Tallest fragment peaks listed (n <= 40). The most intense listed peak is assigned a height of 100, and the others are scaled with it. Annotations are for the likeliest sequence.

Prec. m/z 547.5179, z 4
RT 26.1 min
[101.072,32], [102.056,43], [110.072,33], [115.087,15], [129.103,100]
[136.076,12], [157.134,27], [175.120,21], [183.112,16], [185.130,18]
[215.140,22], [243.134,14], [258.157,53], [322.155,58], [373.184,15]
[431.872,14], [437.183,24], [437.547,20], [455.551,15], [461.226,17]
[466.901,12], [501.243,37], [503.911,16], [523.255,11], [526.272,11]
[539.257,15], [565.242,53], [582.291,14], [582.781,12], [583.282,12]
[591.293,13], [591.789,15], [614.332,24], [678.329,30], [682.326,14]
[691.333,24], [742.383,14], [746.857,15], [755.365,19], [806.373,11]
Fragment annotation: imm. Q at 101.072; imm. E at 102.056; imm. H at 110.072; AL-CO internal at 157.134; y1 at 175.120; b2-NH3 at 183.112; AL internal at 185.130; LE-CO internal at 215.140; LE internal at 243.134; y2-CH4SO at 258.157; y2 at 322.155; y3-CH4SO at 373.184; y3 at 437.183; b11+++ at 437.547; b12+++ at 461.226; y4-CH4SO at 501.243; b13+++ at 503.911; y4 at 565.242; b10-H2O++ at 582.291; b10-NH3++ at 582.781; b10-NH3++ M+1 at 583.282; b10++ at 591.293; b10++ M+1 at 591.789; y5 at 678.329; b12-H2O++ at 682.326; b12++ at 691.333; y6-CH4SO at 742.383; b13-NH3++ at 746.857; b13++ at 755.365
Leading candidate: KALEEETKN(+0.98)HEAQIQDM(+15.99)R
Certainty: 75%
Observed mass: 2186.042 Da

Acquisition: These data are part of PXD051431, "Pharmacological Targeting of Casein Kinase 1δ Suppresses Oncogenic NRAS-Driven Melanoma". Taxonomy: Homo sapiens. The study asks how oncogenic NRAS Q61 mutants are stabilised in melanoma and identifies CK1δ and the deubiquitinase USP46 as regulators. Tandem affinity purification coupled to mass spectrometry was used to find interactors of FLAG-S-tagged NRAS Q61R and USP46, compared with an empty vector control, in melanoma cells. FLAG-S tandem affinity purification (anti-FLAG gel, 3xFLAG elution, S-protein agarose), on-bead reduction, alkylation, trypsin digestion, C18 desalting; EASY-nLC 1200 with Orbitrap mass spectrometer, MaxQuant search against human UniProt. Conditions of this sample: strain: SK-MEL-103; material: cells; treatment: bait: FLAG-S-NRAS Q61R; extract: tandem affinity purification (anti-FLAG then S-protein). Protein digestion was performed with trypsin. MS2 spectra: HCD, acquired on Q Exactive.